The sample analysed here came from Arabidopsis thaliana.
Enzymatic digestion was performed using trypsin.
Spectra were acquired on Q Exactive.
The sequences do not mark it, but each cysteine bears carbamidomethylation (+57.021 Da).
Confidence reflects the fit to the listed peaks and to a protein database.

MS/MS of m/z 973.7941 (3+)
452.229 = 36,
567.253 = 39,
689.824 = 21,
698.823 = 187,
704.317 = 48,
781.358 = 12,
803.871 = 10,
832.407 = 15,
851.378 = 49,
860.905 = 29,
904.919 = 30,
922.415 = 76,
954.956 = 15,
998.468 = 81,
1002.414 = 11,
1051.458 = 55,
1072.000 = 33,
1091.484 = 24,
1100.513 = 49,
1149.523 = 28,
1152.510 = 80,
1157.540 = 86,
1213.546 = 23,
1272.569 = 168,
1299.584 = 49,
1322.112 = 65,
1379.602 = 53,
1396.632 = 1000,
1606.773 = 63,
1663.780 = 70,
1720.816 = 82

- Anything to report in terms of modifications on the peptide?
  No, there is none to report.

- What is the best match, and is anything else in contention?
  IYVTENGFSTSGGPIPFTEAFHDYNR (99%)

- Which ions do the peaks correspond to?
    1396.632 y11
  698.823 y11^2
  1272.569 y23^2
  1157.540 y21^2
  1720.816 y15
  998.468 y18^2
  1152.510 y9
  922.415 y7
  1663.780 y14
  1322.112 y24^2
  1606.773 y13
  1051.458 y8
  1379.602 y11-17
  1299.584 y10
  1100.513 y20^2
  851.378 y6
  704.317 y5
  567.253 y4
  452.229 y3
  1072.000 y19^2
  860.905 y15^2
  1091.484 y20-18^2
  1213.546 y22-17^2
  689.824 y11-18^2
  954.956 y17^2
  832.407 y14^2
  803.871 y13^2